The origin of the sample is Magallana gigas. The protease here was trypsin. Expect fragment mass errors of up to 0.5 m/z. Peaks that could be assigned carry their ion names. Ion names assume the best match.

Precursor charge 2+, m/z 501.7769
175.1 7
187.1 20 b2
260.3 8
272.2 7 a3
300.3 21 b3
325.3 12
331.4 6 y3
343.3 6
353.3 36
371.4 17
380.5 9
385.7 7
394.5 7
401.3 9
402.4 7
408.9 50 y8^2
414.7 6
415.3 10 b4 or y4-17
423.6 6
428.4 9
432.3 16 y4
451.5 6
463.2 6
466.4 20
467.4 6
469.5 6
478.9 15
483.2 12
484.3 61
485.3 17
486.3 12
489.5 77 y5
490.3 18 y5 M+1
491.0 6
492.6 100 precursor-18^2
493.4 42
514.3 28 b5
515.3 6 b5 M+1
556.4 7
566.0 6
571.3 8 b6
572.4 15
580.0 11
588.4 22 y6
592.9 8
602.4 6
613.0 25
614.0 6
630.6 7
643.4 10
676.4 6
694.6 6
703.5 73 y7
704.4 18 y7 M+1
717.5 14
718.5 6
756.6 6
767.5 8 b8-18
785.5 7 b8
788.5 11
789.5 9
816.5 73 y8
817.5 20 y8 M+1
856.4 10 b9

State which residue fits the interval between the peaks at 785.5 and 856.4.
The two peaks differ by 70.9; this matches alanine (A), residue mass 71.0.

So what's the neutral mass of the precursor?
1001.539 Da [(m/z − 1.00728) × 2].

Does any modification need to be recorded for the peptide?
No, none to report.

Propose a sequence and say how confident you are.
GEIDVGTIAK - 99%

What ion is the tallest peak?
The signal at m/z 492.6 corresponds to precursor-18^2, namely the whole peptide after loss of water.

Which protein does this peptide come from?
Metalloendopeptidase (CGI_10025876, K1QWK6), residues 650 to 659 (not unique: other genes encoding it, 2).

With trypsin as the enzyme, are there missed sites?
No.